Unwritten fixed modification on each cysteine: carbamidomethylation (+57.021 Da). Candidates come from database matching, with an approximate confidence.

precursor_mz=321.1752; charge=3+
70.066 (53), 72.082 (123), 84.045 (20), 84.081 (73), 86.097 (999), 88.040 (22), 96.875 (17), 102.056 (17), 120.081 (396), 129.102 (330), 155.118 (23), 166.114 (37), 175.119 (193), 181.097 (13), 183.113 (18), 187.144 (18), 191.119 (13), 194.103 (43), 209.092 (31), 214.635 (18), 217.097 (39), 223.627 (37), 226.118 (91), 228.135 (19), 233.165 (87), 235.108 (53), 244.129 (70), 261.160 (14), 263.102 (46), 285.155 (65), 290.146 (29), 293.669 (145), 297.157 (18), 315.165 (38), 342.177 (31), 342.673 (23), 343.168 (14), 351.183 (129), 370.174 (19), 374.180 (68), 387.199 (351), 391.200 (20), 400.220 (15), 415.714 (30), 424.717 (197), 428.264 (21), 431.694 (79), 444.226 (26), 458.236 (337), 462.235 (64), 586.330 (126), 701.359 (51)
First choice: LFDKAPDR (99%)
Modified residues: none
Error: +0.9 ppm
Bonds covered: 7 of 7
Measured neutral mass: 960.504 Da
Residues the ladder does not order: none
Assignments:
70.066 53 immonium P
72.082 123 ?
84.045 20 ?
84.081 73 immonium K-NH3
86.097 999 immonium L/I
88.040 22 immonium D
96.875 17 ?
102.056 17 ?
120.081 396 immonium F
129.102 330 ?
155.118 23 ?
166.114 37 ?
175.119 193 y1
181.097 13 ?
183.113 18 ?
187.144 18 ?
191.119 13 ?
194.103 43 y3++
209.092 31 ?
214.635 18 ?
217.097 39 ?
223.627 37 ?
226.118 91 ?
228.135 19 ?
233.165 87 a2
235.108 53 internal FD-CO
244.129 70 b4-NH3++
261.160 14 b2
263.102 46 internal FD
285.155 65 y5-NH3++
290.146 29 y2
293.669 145 y5++
297.157 18 ?
315.165 38 internal DKA
342.177 31 y6-H2O++
342.673 23 y6-NH3++
343.168 14 ?
351.183 129 y6++
370.174 19 y3-NH3
374.180 68 ?
387.199 351 y3
391.200 20 internal FDK
400.220 15 ?
415.714 30 y7-H2O++
424.717 197 y7++
428.264 21 ?
431.694 79 ?
444.226 26 ?
458.236 337 y4
462.235 64 internal FDKA
586.330 126 y5
701.359 51 y6

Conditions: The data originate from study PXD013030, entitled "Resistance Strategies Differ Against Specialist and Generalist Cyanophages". The proteins were cleaved with trypsin. The instrument was Q Exactive, and the fragmentation method was HCD.